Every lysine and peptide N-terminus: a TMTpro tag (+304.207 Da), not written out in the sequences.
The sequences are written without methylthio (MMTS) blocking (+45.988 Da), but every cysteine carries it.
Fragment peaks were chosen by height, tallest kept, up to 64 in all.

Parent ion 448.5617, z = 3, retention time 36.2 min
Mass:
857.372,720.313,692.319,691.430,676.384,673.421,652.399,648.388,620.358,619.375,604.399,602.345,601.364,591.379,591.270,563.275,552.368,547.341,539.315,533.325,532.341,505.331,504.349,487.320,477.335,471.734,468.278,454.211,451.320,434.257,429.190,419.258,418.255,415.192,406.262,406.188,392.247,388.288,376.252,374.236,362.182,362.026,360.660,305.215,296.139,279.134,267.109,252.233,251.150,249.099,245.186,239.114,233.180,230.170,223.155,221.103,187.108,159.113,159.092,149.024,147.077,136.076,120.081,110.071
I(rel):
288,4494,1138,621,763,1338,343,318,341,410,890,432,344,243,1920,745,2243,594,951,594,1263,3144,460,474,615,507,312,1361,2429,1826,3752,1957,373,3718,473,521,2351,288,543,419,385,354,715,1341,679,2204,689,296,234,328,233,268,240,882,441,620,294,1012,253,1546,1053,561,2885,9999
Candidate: CHEHIEIL (0.90)
Modified residues: only the fixed ones; Chemical formula: C52[13C]7H95N13[15N]2O16S2; Calculated mass: 1342.6698 Da; Error: -4.9 ppm; Species: Homo sapiens; Observed mass: 1342.663 Da
Marked peaks:
- 110.071: Imm-H
- 245.186: y2
- 296.139: b2(2+)
- 305.215: intact tag
- 360.660: b3(2+)
- 429.190: b4(2+)
- 454.211: b1
- 563.275: a2
- 591.270: b2
- 692.319: a3
- 720.313: b3
- 857.372: b4

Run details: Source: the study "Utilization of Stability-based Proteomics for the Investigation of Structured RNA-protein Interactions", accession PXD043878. Organism: Homo sapiens. Experimental condition: strain: LNCaP; material: nuclear lysate. The digestion used trypsin. The fragmentation method was HCD, and the measurements were made on Orbitrap Exploris 480.